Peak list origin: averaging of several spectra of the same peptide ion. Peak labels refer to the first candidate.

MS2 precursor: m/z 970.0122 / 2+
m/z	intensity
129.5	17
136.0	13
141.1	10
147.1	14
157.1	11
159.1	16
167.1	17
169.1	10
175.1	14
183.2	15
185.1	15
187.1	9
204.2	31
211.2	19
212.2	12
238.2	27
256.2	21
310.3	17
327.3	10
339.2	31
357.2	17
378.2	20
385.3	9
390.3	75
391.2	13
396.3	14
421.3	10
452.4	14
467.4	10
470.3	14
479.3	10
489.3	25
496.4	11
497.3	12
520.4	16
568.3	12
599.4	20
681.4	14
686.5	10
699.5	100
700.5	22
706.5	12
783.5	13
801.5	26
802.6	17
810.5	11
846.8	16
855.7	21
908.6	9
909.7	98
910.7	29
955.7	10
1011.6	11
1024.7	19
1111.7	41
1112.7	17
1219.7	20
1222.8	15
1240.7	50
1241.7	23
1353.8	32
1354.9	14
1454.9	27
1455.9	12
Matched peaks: [(141.1, "b2-H2O"), (147.1, "y1"), (187.1, "y2-NH3"), (204.2, "y2"), (327.3, "b4"), (390.3, "y3"), (391.2, "y3 isotope"), (396.3, "b5-H2O"), (467.4, "b6-H2O"), (489.3, "y4"), (568.3, "b7-H2O"), (681.4, "b8-H2O"), (699.5, "y6"), (700.5, "y6 isotope"), (810.5, "b9-H2O"), (855.7, "y16^2"), (909.7, "y8"), (910.7, "y8 isotope"), (1024.7, "y9"), (1111.7, "y10"), (1112.7, "y10 isotope"), (1222.8, "y11-H2O or b13-H2O"), (1240.7, "y11"), (1241.7, "y11 isotope"), (1353.8, "y12"), (1354.9, "y12 isotope"), (1454.9, "y13"), (1455.9, "y13 isotope")]
Match: ASAPSATLESDPLPLVWGK (very strong, 99%)
Modified residues: none
Theoretical neutral mass: 1938.0098 Da
Share of listed intensity explained: 58%
Bond coverage: 13 of 18
Order not fixed by the main ion series: A1-A3, S5-A6, P12-L13, P14-L15

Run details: The biological source of the sample is Zea mays. Fragmentation: HCD. Fragment masses are of low resolution, good to about 0.5 m/z.